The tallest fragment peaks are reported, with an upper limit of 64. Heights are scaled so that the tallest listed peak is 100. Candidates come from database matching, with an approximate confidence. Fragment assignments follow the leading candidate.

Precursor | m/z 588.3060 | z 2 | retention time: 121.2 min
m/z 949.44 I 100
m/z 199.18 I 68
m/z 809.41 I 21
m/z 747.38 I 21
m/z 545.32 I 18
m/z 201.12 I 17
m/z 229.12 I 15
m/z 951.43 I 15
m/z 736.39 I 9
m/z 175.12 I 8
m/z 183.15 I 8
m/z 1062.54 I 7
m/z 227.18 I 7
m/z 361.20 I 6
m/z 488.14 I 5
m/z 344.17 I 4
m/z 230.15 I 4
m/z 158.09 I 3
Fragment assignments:
158.09,y1-NH3
175.12,y1
199.18,a2
201.12,internal-IS
227.18,b2
344.17,y2-NH3
361.20,y2
545.32,y4
747.38,y6
949.44,y8
Peptide call: IISDSDALWR
ID confidence: very strong, 99%
Formula: C52H82N14O17; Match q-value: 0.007; Residues the ladder does not order: S3-D4, S5-D6, A7-L8

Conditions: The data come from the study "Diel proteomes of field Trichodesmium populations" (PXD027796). Conditions of this sample: organism: Trichodesmium; material: colonies of mixed morphology; setting: open ocean surface, subtropical Atlantic; extract: SDS protein extract, tryptic digest. The sample was digested using trypsin. Run on Q Exactive HF.